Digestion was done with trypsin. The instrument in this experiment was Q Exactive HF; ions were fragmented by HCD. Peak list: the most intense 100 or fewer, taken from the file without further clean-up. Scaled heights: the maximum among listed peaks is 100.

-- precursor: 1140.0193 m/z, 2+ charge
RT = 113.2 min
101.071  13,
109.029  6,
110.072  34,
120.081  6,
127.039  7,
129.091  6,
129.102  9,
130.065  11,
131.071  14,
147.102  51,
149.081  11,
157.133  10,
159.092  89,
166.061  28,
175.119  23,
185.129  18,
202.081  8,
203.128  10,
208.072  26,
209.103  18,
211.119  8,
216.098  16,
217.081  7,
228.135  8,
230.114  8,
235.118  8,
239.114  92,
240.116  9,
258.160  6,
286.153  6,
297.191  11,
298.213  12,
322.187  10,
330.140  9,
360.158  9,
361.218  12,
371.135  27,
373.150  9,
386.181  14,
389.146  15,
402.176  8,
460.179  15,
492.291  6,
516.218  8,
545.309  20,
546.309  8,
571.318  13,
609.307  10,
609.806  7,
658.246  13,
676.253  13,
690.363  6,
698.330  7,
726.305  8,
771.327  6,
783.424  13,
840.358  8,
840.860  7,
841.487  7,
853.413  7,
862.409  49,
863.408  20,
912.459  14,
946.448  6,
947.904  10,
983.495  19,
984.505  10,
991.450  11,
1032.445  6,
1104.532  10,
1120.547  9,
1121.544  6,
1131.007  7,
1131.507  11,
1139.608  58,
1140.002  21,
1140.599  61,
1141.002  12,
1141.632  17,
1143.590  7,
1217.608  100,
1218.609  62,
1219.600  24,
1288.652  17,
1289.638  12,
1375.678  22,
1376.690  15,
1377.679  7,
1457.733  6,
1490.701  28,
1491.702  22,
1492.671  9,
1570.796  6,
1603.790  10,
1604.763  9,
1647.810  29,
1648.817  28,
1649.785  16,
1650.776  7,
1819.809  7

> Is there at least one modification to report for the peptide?
No, there is none to report.

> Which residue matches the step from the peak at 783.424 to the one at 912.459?
The interval measures 129.035 and matches glutamate (E), residue mass 129.043.

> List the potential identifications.
DSWADTIDSAPHAEYQAVFR (99%)

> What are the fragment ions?
1217.608 y(10), 159.092 Imm-W, 1218.609 y(10) isotope, 110.072 Imm-H, 1490.701 y(13), 371.135 b(3)-H2O, 175.119 y(1), 1375.678 y(12), 1491.702 y(13) isotope, 983.495 y(8), 1288.652 y(11), 1376.690 y(12) isotope, 389.146 b(3), 460.179 b(4), 912.459 y(7), 783.424 y(6), 101.071 Imm-Q, 676.253 b(6), 658.246 b(6)-H2O, 1131.507 p-NH3^2+, 984.505 y(8) isotope, 609.307 y(10)^2+, 322.187 y(2), 1603.790 y(14), 1120.547 y(9), 373.150 int. WAD, 609.806 y(10)^2+ isotope, 1131.007 p-H2O^2+, 492.291 y(4), 120.081 Imm-F, 1121.544 y(9) isotope, 771.327 b(7)-H2O

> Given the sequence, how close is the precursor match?
Referenced to the computed m/z of 1140.0218, the error is -2.2 ppm.

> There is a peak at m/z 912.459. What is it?
Identity of m/z 912.459: y(7) - the last 7 residues (EYQAVFR), charge 1+.